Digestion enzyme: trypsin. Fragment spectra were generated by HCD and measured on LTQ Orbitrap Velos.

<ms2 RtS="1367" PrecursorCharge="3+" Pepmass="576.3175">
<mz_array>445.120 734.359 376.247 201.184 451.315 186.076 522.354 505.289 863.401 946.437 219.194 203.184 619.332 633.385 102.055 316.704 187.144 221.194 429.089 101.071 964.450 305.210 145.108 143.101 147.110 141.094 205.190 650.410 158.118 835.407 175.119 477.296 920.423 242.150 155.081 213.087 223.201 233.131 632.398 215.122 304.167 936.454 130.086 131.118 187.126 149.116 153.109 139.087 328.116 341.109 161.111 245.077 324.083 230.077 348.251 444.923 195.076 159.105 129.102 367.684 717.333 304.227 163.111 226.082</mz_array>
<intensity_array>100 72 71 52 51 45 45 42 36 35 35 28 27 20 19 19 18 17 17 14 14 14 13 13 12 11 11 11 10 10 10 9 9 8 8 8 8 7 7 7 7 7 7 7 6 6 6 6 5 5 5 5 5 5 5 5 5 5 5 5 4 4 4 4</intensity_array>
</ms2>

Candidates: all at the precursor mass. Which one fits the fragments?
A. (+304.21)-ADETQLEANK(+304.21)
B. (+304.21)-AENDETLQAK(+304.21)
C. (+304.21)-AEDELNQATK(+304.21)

Answer: B ((+304.21)-AENDETLQAK(+304.21)). Compare the matched b and y ions: 2 for A, 9 for B and 3 for C.

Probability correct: 0.99
Identified fragments: y1 451.315, y2 522.354, y3 650.410, b1 376.247, b2 505.289, b3 619.332, b4 734.359, b5 863.401, b6 964.450, y3-H2O 632.398, y3-NH3 633.385, b4-NH3 717.333, b6-H2O 946.437, a1 348.251, a2 477.296, a5 835.407, a6 936.454, internal ND 230.077, internal LQ 242.150, internal DE 245.077, Q immonium 101.071, E immonium 102.055, intact tag 305.210